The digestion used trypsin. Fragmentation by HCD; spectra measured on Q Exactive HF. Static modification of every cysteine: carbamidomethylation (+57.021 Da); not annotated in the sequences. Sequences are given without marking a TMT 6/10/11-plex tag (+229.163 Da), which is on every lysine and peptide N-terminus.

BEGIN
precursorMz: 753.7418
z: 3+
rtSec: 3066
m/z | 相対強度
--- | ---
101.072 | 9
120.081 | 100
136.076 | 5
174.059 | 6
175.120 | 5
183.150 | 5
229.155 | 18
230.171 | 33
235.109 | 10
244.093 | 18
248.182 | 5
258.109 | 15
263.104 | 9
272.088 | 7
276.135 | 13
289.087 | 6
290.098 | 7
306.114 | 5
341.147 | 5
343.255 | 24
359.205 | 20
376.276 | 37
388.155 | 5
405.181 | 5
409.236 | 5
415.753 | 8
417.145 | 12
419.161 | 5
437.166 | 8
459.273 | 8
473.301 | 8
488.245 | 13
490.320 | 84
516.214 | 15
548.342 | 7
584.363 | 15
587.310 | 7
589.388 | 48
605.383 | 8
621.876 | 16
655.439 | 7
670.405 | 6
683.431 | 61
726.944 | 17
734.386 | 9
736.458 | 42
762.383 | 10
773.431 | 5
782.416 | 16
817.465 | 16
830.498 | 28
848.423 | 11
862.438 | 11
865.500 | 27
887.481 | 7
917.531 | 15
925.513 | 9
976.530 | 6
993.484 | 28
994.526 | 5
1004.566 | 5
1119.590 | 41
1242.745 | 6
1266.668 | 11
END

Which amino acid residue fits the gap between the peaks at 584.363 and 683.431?
The difference is 99.068, which corresponds to valine (V), residue mass 99.068.

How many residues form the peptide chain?
The peptide has 16 residues.

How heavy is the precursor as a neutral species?
(m/z − 1.00728) × 3 = 2258.204 Da.

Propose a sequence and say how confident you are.
LPSGVFSSDFQEFVNK, 99%

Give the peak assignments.
immonium Q 101.072, immonium F 120.081, cleaved tag 230.171, int(FS) 235.109, int(QE) 258.109, int(DF) 263.104, int(SSD-H2O) 272.088, int(FQ) 276.135, int(SSD) 290.098, b1 343.255, y1 376.276, int(FQE) 405.181, int(FSSD) 437.166, y2 490.320, b4 584.363, y3 589.388, a5 655.439, b5 683.431, y4 736.458, b6 830.498, y5 865.500, b7 917.531, y6-NH3 976.530, b8 1004.566, b9 1119.590, b10 1266.668